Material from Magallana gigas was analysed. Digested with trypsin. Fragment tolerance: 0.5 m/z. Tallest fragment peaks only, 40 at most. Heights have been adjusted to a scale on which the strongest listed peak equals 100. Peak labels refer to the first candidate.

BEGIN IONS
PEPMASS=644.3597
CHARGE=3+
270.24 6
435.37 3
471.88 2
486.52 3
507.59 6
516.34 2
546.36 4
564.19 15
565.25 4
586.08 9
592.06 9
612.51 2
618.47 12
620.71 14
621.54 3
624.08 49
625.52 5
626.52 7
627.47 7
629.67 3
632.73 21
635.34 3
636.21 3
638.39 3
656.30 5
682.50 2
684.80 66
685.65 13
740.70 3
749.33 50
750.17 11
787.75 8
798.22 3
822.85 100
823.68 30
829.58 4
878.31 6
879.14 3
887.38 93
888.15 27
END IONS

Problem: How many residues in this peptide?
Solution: 18 residues.

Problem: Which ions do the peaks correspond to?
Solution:
682.50 → y6
829.58 → y7
471.88 → y8++
507.59 → y9++
620.71 → y11++
749.33 → y14++
822.85 → y15++
887.38 → y16++
592.06 → y16+++
435.37 → b4
564.19 → b5 or y10++
684.80 → y13++ or b13-H2O++

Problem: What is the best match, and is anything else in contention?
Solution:
1) GTEFEGAIIALFHLLATK | 99%

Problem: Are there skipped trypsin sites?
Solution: No site was missed.

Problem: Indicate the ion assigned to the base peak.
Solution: mz=822.85; ion=y15++; description=the last 15 residues (FEGAIIALFHLLATK), charge 2+

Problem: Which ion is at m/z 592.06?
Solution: That's y16+++ at m/z 592.06, in other words the last 16 residues (EFEGAIIALFHLLATK), charge 3+.